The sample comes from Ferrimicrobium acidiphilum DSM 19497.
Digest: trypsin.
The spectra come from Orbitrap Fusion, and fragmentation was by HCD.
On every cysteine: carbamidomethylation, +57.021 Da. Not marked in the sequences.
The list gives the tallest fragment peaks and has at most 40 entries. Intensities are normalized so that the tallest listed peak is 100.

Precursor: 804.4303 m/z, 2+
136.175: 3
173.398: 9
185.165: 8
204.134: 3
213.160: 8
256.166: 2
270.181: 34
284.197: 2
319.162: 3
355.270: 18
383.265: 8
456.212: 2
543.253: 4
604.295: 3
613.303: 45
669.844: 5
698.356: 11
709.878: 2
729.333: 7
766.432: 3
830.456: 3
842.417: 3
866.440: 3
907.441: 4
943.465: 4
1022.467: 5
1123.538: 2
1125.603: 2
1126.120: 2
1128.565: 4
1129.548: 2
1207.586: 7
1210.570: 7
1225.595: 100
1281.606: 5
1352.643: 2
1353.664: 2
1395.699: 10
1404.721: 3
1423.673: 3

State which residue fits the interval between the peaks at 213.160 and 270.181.
Measured gap 57.021 versus residue mass 57.021: a match to glycine (G).

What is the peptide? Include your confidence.
VIGLPGQTIWSHN[Deamidated]GK [99%]

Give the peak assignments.
ion	m/z
y2	204.134
y3	319.162
y5	543.253
y6	729.333
y7	842.417
y8	943.465
y11	1225.595
y11++	613.303
y12++	669.844
y13	1395.699
y13++	698.356
b2	213.160
b3	270.181
b4	383.265
b13	1404.721
y11-H2O	1207.586
y11-H2O++	604.295
a2	185.165
a4	355.270
IGL internal	284.197